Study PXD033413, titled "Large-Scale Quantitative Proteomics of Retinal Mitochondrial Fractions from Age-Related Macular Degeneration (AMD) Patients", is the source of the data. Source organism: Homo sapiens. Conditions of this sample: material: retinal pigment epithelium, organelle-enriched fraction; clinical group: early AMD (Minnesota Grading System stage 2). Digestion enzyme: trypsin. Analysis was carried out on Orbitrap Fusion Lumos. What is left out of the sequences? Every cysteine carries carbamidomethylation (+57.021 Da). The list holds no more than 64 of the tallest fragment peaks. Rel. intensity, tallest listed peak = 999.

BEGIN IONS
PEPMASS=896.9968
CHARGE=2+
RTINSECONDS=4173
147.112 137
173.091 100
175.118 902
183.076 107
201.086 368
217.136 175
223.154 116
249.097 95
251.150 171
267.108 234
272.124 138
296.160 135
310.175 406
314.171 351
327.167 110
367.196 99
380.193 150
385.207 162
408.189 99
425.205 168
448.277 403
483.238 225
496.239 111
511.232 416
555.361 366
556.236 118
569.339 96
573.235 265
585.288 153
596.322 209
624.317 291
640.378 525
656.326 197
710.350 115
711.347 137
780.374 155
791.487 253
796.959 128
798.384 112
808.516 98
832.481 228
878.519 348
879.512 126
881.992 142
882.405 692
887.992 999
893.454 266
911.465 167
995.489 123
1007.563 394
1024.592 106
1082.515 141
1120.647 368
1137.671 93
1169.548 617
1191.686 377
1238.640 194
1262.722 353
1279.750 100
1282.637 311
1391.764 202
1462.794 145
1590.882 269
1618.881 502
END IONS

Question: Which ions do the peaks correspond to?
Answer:
  175.12 y1
  555.36 y5
  808.52 y7
  448.28 y8++
  1024.59 y9
  1137.67 y10
  569.34 y10++
  1279.75 y12
  640.38 y12++
  796.96 y15++
  832.48 y16++
  201.09 b2
  314.17 b3
  385.21 b4
  585.29 b6
  656.33 b7
  1238.64 b12
  1618.88 b16
  791.49 y7-NH3
  878.52 y8-NH3
  1007.56 y9-NH3
  1120.65 y10-NH3
  1191.69 y11-NH3
  1262.72 y12-NH3
  1391.76 y13-NH3
  1462.79 y14-NH3
  183.08 b2-H2O
  296.16 b3-H2O
  367.20 b4-H2O
  496.24 b5-H2O
  173.09 a2
  1590.88 a16
  887.99 precursor-H2O++
  272.12 internal AEA

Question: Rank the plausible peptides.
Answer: EALAEAALESPRPALVR [confident, 99%]

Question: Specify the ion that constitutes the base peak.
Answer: m/z 887.992 is assigned as precursor-H2O++, that is, the whole peptide after loss of water.

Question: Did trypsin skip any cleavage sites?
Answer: None present.